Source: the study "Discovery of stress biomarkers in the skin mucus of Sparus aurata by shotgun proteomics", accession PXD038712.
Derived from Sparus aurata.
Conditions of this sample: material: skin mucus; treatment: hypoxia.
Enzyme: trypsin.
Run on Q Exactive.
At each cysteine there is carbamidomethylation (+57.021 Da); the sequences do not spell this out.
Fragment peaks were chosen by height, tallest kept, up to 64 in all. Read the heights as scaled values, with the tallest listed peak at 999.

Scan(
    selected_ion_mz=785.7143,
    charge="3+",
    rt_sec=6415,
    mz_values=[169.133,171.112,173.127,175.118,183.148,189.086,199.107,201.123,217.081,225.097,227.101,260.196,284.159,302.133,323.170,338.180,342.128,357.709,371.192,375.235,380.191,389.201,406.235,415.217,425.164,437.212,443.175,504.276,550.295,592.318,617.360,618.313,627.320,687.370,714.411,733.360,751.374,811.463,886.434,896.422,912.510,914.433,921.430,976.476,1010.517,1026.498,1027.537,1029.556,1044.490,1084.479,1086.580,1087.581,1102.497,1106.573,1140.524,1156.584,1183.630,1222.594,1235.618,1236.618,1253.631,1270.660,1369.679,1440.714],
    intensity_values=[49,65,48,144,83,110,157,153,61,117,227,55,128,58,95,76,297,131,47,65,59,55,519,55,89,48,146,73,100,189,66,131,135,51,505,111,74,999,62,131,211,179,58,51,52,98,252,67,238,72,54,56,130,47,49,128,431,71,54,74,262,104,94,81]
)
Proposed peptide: GMPGPAGGLGGSYPEDTPPIETVR, probability 90%
Mods: none
Error: -0.1 ppm
Explained intensity: 67%
Bond coverage: 10 of 23
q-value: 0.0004
Neutral mass: 2354.121 Da
Specificity: one end was not made by the enzyme
Peak annotations: 811.463 [y7] | 406.235 [y7++] | 714.411 [y6] | 342.128 [int PED] | 1253.631 [y11] | 1027.537 [y9] | 227.101 [int PE] | 912.510 [y8] | 914.433 [y18-NH3++] | 199.107 [int TP] | 201.123 [int TV] | 443.175 [int PEDT] | 175.118 [y1] | 627.320 [y11++] | 357.709 [y6++] | 618.313 [y11-H2O++] | 1102.497 [b13] | 1156.584 [y10] | 189.086 [int DT-CO] | 1026.498 [y21-H2O++] | 323.170 [int PGPA] | 1236.618 [y11-H2O 13C] | 504.276 [y4] | 1084.479 [b13-H2O] | 617.360 [y5] | 375.235 [y3] | 171.112 [int GL] | 217.081 [int DT] | 380.191 [int PGPAG] | 921.430 [b12-H2O] | 1235.618 [y11-H2O] | 1010.517 [y9-NH3] | 437.212 [int PGPAGG] | 173.127 [int TV-CO]